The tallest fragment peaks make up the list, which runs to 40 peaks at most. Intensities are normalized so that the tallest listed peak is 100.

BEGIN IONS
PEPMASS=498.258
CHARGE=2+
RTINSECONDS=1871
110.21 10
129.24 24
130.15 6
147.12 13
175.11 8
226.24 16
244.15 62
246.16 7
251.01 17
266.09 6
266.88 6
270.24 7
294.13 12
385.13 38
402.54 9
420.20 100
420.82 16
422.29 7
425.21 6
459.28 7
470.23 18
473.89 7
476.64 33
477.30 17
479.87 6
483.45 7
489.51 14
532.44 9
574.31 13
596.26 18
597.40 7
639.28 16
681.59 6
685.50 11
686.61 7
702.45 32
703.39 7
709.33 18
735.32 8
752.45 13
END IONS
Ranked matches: {"[Carbamyl]-LHQC[Carbamidomethyl]GLPK": "strong"}
PTMs: carbamylation on the N-terminus and carbamidomethylation on C4; Bonds covered: 6 of 7; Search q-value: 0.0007; Protein's organism: Methylorubrum extorquens; Stretches of unproven order: C4-G5
Annotation: {"110.21": "Imm-H", "129.24": "a1 or y1-H2O", "147.12": "y1", "226.24": "y2-H2O", "244.15": "y2", "266.09": "a2", "294.13": "b2", "420.20": "y7++", "422.29": "b3", "425.21": "b7++", "489.51": "prec-H2O++", "574.31": "y5", "639.28": "b5", "702.45": "y6", "703.39": "y6 M+1", "735.32": "b6-NH3", "752.45": "b6"}

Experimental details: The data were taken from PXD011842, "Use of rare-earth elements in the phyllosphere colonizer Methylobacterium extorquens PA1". The sample originates from Methylorubrum extorquens PA1. Experimental condition: strain: PA1; material: bacterial cells. Cleaved with trypsin. Acquisition details: instrument Orbitrap Fusion, fragmentation HCD. The fragment scans are low resolution (about ±0.5 m/z).